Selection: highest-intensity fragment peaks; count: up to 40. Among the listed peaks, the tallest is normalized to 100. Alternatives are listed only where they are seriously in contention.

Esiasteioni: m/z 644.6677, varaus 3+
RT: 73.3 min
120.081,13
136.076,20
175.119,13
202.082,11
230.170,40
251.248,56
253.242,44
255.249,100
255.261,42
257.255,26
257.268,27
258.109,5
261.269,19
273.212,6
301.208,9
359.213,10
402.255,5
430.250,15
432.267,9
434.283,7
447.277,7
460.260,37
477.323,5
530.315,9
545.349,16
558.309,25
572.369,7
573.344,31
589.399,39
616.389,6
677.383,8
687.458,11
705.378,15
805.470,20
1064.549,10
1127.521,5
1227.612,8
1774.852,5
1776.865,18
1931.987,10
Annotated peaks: imm F (120.081), imm Y (136.076), y1 (175.119), tag ion (230.170), a1 (273.212), b1 (301.208), a2 (402.255), b2 (430.250), a3 (530.315), b3 (558.309), y3-17 (572.369), y3 (589.399), a4 (677.383), b4 (705.378), y5 (805.470), y8 (1064.549), b8 (1127.521), y9 (1227.612), p (1931.987)
Top hit: (+229.16)-AEQFYSGDTDGK(+229.16)R
Certainty: 99%
Modifications: a TMT 6/10/11-plex tag on the N-terminus and a TMT 6/10/11-plex tag on K12; Elemental formula: C78[13C]8H132N20[15N]2O28; Monoisotopic mass: 1930.9790 Da; Intensity explained: 36%; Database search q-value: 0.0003; Source protein: 2-oxoglutarate dehydrogenase complex component E1 (A0A3Q2CVA0); Order taken from the database: S6-D8, T9-D10, G11-K12

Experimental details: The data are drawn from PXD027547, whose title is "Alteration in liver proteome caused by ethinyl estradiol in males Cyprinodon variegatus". The sample derives from Cyprinodon variegatus. The proteins were cleaved with trypsin. Measured on LTQ Orbitrap Elite.